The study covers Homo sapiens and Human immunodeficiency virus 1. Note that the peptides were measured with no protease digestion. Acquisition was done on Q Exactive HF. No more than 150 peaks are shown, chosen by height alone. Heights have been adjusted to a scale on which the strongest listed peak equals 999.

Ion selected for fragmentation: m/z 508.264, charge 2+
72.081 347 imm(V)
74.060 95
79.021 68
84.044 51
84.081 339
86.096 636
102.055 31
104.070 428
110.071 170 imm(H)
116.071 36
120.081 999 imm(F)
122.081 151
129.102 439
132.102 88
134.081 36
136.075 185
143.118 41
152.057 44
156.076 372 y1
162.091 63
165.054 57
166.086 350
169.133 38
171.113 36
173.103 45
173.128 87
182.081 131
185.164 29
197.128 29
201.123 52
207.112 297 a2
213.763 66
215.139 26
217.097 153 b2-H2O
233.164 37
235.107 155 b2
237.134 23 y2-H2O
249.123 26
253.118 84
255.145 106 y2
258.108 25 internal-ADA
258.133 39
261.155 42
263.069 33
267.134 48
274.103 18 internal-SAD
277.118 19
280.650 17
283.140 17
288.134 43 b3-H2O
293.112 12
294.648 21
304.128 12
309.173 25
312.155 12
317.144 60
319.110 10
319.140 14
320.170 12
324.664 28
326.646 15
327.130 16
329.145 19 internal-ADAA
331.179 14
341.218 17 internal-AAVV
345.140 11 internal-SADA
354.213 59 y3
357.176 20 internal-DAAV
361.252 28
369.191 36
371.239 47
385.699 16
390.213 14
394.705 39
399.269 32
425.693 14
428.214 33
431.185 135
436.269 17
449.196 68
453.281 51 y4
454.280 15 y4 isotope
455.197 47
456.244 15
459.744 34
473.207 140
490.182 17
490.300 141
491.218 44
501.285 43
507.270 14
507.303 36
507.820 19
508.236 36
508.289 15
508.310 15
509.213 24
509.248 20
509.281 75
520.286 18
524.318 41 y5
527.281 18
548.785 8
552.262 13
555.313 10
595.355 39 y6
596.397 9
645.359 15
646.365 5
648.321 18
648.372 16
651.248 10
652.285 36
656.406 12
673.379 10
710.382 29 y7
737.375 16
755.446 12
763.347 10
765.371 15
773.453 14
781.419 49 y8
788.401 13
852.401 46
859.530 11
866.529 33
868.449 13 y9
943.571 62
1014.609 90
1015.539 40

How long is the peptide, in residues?
Number of residues: 10.

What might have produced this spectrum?
FSADAAVVVH
Confidence: 0.99